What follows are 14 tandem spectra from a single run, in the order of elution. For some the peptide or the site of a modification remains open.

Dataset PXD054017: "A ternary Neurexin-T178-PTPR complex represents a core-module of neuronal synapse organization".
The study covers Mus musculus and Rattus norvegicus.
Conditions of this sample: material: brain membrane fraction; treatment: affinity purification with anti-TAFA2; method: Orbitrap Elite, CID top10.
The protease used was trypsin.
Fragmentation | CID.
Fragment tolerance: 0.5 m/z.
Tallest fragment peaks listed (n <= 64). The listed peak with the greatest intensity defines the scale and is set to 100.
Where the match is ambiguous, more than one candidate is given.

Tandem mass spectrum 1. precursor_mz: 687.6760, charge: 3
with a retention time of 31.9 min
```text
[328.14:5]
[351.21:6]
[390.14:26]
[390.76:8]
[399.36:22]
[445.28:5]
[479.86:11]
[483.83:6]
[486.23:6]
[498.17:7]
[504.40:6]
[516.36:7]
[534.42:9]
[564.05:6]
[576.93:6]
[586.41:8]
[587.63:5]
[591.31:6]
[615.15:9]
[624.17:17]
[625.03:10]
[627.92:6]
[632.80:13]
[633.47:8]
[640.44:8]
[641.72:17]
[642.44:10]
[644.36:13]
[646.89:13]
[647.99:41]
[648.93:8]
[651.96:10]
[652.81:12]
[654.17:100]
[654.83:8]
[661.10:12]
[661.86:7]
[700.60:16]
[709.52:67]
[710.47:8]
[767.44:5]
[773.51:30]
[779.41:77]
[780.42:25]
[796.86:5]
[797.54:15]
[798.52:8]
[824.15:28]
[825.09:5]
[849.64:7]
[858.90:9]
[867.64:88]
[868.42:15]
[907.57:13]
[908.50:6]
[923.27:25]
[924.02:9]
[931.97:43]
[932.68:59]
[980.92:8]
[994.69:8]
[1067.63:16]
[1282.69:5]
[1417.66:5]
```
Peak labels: 486.23: y4, 779.41: y7, 907.57: y8, 1067.63: y9, 534.42: y9++, 661.10: y12++, 1417.66: y13, 709.52: y13++, 773.51: y14++, 824.15: y15++, 867.64: y16++, 931.97: y17++, 980.92: y18++, 654.17: y18+++, 328.14: b3, 516.36: b5, 644.36: b6, 994.69: b10, 1282.69: b12, 641.72: b12++, 651.96: y12-H2O++, 700.60: y13-H2O++, 632.80: y11++ or b12-H2O++, 908.50: y8 isotope
Peptide call: TPESTKPGPVC[Carbamidomethyl]QPPVS[Dehydrated]QNR (low)

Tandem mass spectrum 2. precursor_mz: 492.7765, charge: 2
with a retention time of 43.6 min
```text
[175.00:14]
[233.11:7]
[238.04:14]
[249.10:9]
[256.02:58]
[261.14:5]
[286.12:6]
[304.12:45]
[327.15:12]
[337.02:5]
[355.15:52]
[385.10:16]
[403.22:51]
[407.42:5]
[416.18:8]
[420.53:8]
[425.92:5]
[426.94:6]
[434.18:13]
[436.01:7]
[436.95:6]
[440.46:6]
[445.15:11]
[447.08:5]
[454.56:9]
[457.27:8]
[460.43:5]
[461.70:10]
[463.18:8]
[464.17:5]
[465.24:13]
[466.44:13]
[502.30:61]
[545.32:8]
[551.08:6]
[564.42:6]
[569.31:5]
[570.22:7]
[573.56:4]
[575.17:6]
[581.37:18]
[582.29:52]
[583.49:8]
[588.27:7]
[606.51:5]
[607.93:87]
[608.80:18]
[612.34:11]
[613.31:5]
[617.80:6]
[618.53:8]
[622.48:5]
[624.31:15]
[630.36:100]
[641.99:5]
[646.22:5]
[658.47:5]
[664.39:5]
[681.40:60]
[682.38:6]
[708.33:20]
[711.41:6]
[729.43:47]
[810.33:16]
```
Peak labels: 175.00: y1, 304.12: y2, 403.22: y3, 502.30: y4, 630.36: y5, 729.43: y6, 256.02: b2, 355.15: b3, 582.29: b5, 681.40: b6, 810.33: b7, 286.12: y2-H2O, 385.10: y3-H2O, 612.34: y5-H2O, 711.41: y6-H2O, 238.04: b2-H2O, 465.24: b4-H2O, 664.39: b6-NH3, 327.15: a3, 682.38: b6 isotope
Peptide call: [Formyl]-VQVQVVER (high)

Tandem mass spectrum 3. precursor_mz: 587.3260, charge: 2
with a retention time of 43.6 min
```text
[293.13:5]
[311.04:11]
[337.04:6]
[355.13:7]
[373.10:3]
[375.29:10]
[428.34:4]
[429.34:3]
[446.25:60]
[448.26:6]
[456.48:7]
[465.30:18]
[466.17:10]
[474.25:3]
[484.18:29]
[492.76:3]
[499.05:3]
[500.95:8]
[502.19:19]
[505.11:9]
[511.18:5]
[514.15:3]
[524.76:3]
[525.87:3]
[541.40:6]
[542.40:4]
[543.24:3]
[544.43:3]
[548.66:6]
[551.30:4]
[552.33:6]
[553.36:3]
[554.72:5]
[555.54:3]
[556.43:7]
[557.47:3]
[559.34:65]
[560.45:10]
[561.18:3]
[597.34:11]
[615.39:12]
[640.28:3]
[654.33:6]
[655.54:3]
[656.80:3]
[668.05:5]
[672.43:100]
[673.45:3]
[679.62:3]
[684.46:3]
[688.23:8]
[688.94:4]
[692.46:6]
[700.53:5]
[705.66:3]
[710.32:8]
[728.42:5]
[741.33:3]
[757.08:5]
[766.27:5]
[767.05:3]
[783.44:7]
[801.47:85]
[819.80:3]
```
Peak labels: 375.29: y3, 446.25: y4, 559.34: y5, 672.43: y6, 801.47: y7, 465.30: y8++, 373.10: b3, 502.19: b4, 615.39: b5, 728.42: b6, 541.40: y5-H2O, 783.44: y7-H2O, 355.13: b3-H2O, 484.18: b4-H2O, 597.34: b5-H2O, 710.32: b6-H2O, 474.25: a4, 560.45: y5 isotope, 673.45: y6 isotope
Peptide call: [Formyl]-TDKELIATVR (moderate); or TDK[Formyl]ELIATVR (very low)
Localization is not certain.

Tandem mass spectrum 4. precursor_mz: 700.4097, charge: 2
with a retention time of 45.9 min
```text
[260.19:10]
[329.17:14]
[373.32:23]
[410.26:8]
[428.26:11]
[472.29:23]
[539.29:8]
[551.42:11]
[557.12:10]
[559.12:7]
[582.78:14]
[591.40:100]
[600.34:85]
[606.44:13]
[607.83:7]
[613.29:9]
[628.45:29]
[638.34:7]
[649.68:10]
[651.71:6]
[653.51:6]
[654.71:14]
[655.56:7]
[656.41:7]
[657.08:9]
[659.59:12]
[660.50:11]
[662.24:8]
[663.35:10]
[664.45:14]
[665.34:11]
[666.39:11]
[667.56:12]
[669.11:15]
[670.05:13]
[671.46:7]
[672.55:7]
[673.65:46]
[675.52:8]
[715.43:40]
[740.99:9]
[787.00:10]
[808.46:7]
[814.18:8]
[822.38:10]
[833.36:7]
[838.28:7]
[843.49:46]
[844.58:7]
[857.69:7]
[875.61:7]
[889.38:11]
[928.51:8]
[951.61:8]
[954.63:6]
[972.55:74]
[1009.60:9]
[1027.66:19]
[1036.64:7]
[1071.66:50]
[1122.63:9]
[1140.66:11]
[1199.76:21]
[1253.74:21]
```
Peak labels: 260.19: y2, 373.32: y3, 472.29: y4, 628.45: y5, 715.43: y6, 843.49: y7, 972.55: y8, 1071.66: y9, 1199.76: y10, 600.34: y10++, 329.17: b3, 428.26: b4, 928.51: b8, 1027.66: b9, 1140.66: b10, 1253.74: b11, 954.63: y8-H2O, 591.40: y10-H2O++, 410.26: b4-H2O, 539.29: b5-H2O, 1009.60: b9-H2O, 1122.63: b10-H2O, 844.58: y7 isotope
Peptide call: TVQVEQSK[Formyl]VLIK (high)

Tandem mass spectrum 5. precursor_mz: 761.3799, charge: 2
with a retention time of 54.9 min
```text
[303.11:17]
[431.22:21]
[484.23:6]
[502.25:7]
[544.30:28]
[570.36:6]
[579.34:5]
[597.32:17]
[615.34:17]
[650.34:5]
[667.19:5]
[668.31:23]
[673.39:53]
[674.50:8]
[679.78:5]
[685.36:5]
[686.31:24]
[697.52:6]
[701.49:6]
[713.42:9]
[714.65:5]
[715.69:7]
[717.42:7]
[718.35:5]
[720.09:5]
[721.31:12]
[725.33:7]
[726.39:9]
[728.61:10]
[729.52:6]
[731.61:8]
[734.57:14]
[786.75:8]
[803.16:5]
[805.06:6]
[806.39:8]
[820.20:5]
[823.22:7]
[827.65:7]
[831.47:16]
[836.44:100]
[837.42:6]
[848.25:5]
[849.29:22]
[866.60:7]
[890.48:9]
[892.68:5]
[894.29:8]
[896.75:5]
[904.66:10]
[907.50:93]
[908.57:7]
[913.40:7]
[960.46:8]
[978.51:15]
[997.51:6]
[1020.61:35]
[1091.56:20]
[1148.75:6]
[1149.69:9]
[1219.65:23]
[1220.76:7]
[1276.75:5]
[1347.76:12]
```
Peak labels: 303.11: y3, 431.22: y4, 544.30: y5, 673.39: y6, 836.44: y7, 907.50: y8, 1020.61: y9, 1149.69: y10, 502.25: b5, 615.34: b6, 686.31: b7, 849.29: b8, 978.51: b9, 1091.56: b10, 1219.65: b11, 1276.75: b12, 1347.76: b13, 890.48: y8-NH3, 484.23: b5-H2O, 597.32: b6-H2O, 668.31: b7-H2O, 831.47: b8-H2O, 960.46: b9-H2O, 674.50: y6 isotope, 837.42: y7 isotope, 908.57: y8 isotope
Peptide call: TAEAQ[Deamidated]LAYELQGAR (high)

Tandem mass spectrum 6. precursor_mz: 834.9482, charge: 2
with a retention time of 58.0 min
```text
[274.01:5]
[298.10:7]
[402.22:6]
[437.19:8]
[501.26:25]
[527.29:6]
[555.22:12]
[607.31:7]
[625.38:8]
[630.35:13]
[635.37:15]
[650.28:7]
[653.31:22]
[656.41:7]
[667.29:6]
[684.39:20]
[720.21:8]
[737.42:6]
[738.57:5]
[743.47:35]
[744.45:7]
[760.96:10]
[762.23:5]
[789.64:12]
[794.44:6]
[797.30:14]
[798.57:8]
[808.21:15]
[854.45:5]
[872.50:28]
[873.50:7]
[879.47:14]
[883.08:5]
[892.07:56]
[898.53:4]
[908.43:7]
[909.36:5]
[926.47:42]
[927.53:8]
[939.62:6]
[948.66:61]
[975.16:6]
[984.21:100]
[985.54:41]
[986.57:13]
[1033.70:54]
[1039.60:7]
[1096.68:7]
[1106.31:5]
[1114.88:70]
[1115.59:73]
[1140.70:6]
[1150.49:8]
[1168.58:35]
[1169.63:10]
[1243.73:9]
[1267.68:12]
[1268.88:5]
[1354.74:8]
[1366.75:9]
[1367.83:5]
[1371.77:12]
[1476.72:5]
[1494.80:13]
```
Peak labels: 402.22: y3, 501.26: y4, 630.35: y5, 743.47: y6, 872.50: y7, 985.54: y8, 1243.73: y10, 1371.77: y11, 298.10: b2, 555.22: b4, 684.39: b5, 797.30: b6, 926.47: b7, 1039.60: b8, 1168.58: b9, 1267.68: b10, 1366.75: b11, 1494.80: b12, 854.45: y7-H2O, 1096.68: y9-H2O, 1354.74: y11-NH3, 667.29: b5-NH3, 908.43: b7-H2O, 1476.72: b12-H2O, 527.29: a4, 656.41: a5, 898.53: a7, 1140.70: a9, 744.45: y6 isotope, 873.50: y7 isotope, 927.53: b7 isotope, 986.57: y8 isotope, 1169.63: b9 isotope, 1367.83: b11 isotope
Peptide call: [Formyl]-IRQEEIEIEVVQR (high)

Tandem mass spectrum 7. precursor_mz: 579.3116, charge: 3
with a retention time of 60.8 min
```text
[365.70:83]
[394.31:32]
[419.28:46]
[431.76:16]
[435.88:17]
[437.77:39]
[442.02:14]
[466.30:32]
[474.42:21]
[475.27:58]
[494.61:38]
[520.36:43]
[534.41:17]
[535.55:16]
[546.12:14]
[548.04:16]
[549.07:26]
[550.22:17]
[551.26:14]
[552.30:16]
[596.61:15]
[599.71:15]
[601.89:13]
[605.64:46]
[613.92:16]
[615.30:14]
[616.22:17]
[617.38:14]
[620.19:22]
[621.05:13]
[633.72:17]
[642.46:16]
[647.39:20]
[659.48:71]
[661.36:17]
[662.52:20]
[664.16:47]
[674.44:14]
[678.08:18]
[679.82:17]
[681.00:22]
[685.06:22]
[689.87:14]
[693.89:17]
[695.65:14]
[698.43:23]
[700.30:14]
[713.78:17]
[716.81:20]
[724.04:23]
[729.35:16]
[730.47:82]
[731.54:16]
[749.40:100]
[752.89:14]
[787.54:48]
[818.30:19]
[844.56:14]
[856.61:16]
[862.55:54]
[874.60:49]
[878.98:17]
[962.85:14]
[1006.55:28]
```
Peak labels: 419.28: y4, 520.36: y5, 730.47: y7, 787.54: y8, 394.31: y8++, 874.60: y9, 437.77: y9++, 494.61: y10++, 749.40: b7, 862.55: b8, 431.76: b8++, 475.27: b9++, 1006.55: b10, 552.30: b11++, 659.48: b13++, 466.30: b9-H2O++, 731.54: y7 isotope
Peptide call: LPQVAE[Dehydrated]EISGPLTSANK (low); or LPQVAEE[Dehydrated]ISGPLTSANK (very low)
Localization is not certain.

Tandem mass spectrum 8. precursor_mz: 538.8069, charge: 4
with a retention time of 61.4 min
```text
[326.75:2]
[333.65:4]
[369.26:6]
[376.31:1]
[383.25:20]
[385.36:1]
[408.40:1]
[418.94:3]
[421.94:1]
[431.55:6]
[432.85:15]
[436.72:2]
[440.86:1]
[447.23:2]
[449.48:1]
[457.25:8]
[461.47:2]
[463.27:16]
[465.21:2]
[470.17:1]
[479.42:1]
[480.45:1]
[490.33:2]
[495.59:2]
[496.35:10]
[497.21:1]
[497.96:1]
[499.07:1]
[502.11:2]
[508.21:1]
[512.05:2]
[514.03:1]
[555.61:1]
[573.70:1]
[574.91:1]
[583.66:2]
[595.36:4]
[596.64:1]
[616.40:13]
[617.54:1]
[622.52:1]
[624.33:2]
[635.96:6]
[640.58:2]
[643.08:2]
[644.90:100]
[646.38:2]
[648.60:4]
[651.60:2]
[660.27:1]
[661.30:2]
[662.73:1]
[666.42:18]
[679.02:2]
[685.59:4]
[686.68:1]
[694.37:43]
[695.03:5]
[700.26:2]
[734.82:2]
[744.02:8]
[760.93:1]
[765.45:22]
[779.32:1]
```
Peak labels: 616.40: y11++, 644.90: y12++, 694.37: y13++, 463.27: y13+++, 744.02: y14++, 595.36: b5, 666.42: b6, 765.45: b7, 383.25: b7++, 432.85: b8++, 461.47: b9++
Peptide call: DRLPLAVVGSNTIIEVN[Deamidated]GKR (moderate); or DRLPLAVVGSN[Deamidated]TIIEVNGKR (very low)
Localization is not certain.

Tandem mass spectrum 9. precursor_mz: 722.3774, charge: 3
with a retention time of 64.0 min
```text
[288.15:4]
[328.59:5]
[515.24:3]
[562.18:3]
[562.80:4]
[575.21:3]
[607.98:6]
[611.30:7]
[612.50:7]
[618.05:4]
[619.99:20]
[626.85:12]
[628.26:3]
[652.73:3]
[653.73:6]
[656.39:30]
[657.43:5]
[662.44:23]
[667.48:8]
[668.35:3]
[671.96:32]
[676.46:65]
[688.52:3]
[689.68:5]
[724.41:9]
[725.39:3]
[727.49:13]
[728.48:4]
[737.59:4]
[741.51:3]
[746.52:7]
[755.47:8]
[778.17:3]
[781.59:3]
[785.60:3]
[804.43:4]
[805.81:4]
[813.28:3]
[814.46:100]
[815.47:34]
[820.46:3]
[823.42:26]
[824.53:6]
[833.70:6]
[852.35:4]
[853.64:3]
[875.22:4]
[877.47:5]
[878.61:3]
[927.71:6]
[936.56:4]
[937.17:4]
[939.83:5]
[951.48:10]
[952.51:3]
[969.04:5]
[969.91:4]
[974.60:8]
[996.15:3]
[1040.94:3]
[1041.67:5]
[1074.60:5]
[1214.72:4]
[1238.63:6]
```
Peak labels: 288.15: y2, 656.39: y6, 727.49: y7, 814.46: y8, 927.71: y9, 1214.72: y12, 607.98: y12++, 671.96: y13++, 778.17: y15++, 611.30: b6, 724.41: b7, 823.42: b8, 951.48: b9, 1238.63: b12, 619.99: b12++, 676.46: b13++, 755.47: b15++, 996.15: b20++, 657.43: y6 isotope, 725.39: b7 isotope, 728.48: y7 isotope, 815.47: y8 isotope, 824.53: b8 isotope, 952.51: b9 isotope
Peptide call: DHSSLALVQN[Deamidated]GDISAPSAILR (high)

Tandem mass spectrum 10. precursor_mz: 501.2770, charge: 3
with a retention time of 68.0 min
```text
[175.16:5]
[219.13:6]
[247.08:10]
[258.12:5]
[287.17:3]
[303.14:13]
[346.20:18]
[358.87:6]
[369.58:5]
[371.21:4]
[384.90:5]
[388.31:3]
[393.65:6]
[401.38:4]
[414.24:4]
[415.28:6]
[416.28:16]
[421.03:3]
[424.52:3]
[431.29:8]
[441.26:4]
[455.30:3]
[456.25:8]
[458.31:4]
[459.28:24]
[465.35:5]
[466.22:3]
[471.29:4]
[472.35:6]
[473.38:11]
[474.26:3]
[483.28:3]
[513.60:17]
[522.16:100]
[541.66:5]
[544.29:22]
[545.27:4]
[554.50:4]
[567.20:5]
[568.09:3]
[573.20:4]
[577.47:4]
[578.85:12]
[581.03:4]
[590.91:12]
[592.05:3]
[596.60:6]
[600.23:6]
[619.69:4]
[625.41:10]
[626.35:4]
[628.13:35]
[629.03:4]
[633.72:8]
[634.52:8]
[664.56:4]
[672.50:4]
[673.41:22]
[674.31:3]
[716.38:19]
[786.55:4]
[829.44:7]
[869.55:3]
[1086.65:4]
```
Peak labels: 175.16: y1, 303.14: y2, 416.28: y3, 544.29: y4, 673.41: y5, 786.55: y6, 522.16: y8++, 578.85: y9++, 628.13: y10++, 247.08: b2, 346.20: b3, 459.28: b4, 716.38: b6, 829.44: b7, 415.28: b7++, 1086.65: b9, 441.26: b4-H2O, 219.13: a2, 431.29: a4, 545.27: y4 isotope, 674.31: y5 isotope
Peptide call: VFVLPC[Carbamidomethyl]IQ[Deamidated]QIQR (low); or VFVLPC[Carbamidomethyl]IQQ[Deamidated]IQR (low)
Localization is not certain.

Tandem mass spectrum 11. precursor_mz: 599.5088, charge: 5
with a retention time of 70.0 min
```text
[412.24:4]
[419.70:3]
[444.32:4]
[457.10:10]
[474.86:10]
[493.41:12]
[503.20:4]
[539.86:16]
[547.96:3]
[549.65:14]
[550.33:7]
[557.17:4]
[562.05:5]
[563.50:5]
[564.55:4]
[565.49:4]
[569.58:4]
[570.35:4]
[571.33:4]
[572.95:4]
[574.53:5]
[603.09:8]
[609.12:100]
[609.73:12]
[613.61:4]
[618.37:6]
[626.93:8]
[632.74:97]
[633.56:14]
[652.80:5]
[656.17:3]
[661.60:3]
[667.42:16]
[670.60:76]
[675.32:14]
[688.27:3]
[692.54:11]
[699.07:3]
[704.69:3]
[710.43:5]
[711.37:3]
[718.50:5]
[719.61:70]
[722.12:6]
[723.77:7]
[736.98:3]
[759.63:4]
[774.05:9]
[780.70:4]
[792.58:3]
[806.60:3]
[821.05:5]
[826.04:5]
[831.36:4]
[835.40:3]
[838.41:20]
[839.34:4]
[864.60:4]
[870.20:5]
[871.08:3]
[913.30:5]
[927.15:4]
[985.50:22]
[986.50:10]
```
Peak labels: 710.43: y5, 609.12: y16+++, 632.74: y17+++, 670.60: y18+++, 719.61: y19+++, 774.05: y20+++, 675.32: b5, 838.41: b6, 985.50: b7, 493.41: b7++, 692.54: y5-H2O, 839.34: b6 isotope, 986.50: b7 isotope
Peptide call: VQC[Propionamide]C[Carbamidomethyl]LYFIAPSGHGLKPLDIEFMKR (moderate)

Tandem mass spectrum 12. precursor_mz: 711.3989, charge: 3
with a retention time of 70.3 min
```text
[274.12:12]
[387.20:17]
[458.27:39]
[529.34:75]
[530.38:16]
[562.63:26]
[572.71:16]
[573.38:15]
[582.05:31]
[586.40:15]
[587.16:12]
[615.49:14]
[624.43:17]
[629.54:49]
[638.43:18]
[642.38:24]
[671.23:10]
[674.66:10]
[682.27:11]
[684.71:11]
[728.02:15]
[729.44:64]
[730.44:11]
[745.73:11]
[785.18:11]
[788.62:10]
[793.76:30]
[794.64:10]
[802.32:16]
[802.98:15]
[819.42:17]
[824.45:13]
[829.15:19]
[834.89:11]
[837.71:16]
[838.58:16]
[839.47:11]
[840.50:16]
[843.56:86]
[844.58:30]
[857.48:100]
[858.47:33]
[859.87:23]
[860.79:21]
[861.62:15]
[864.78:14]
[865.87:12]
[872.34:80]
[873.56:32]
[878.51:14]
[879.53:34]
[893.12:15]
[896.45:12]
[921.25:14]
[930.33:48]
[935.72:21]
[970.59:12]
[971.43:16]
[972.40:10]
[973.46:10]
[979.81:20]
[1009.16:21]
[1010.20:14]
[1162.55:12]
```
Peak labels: 274.12: y2, 387.20: y3, 458.27: y4, 529.34: y5, 642.38: y6, 729.44: y7, 857.48: y8, 970.59: y9, 878.51: b7, 1162.55: b10, 582.05: b10++, 638.43: b11++, 802.32: b14++, 930.33: b17++, 979.81: b18++, 624.43: y6-H2O, 840.50: y8-NH3, 572.71: b10-H2O++, 629.54: b11-H2O++, 921.25: y17++ or b17-H2O++, 530.38: y5 isotope, 730.44: y7 isotope, 858.47: y8 isotope
Peptide call: QYKPVVYSNT[Dehydrated]IQSLAAIVR (low); or QYKPVVYS[Dehydrated]NTIQSLAAIVR (low)
Localization is not certain.

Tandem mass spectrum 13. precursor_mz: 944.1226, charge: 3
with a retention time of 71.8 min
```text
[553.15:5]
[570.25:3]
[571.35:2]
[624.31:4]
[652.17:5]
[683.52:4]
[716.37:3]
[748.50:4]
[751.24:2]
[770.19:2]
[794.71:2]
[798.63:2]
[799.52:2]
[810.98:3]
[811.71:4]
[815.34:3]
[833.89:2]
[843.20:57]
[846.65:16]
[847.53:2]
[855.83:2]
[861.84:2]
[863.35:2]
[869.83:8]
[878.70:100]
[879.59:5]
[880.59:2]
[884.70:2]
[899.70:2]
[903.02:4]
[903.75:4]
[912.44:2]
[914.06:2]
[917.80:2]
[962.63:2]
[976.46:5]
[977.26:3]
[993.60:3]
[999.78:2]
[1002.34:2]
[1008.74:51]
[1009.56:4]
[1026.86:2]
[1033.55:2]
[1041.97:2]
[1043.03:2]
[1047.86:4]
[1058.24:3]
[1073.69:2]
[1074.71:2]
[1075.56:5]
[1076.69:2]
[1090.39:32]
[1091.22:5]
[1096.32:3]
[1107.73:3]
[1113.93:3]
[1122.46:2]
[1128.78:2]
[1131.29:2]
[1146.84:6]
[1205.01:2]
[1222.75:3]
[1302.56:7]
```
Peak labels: 570.25: y4, 683.52: y5, 798.63: y6, 843.20: y15++, 878.70: y16++, 1090.39: y19++, 962.63: b7, 1075.56: b8, 1074.71: b19++, 1131.29: b20++, 846.65: b22+++, 1008.74: y8 or y18++, 571.35: y4 isotope, 1076.69: b8 isotope
Peptide call: VQC[Carbamidomethyl]C[Trioxidation]LYFIAPSGHGLKPLDIEFM[Oxidation]K (high)

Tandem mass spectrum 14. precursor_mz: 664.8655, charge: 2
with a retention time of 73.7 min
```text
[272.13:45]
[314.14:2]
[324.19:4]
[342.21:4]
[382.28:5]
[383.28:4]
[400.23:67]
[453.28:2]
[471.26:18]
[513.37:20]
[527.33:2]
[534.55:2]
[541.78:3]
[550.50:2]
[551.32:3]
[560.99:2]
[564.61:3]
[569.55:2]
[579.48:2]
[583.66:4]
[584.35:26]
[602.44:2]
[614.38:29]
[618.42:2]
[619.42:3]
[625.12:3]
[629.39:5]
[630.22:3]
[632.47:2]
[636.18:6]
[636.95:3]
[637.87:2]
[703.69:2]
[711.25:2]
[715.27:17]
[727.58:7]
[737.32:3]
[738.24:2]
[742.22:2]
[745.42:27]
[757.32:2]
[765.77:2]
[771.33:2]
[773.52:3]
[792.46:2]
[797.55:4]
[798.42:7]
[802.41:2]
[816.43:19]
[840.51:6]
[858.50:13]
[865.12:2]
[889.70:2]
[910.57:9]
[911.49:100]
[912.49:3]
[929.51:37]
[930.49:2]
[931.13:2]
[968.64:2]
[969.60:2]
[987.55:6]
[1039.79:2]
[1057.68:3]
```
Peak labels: 272.13: y2, 400.23: y3, 513.37: y4, 614.38: y5, 745.42: y6, 858.50: y7, 987.55: y8, 342.21: b3, 471.26: b4, 584.35: b5, 715.27: b6, 816.43: b7, 929.51: b8, 1057.68: b9, 382.28: y3-H2O, 840.51: y7-H2O, 969.60: y8-H2O, 324.19: b3-H2O, 453.28: b4-H2O, 798.42: b7-H2O, 911.49: b8-H2O, 912.49: b8-H2O isotope, 930.49: b8 isotope
Peptide call: [Formyl]-ISLEIMTLQPR (high)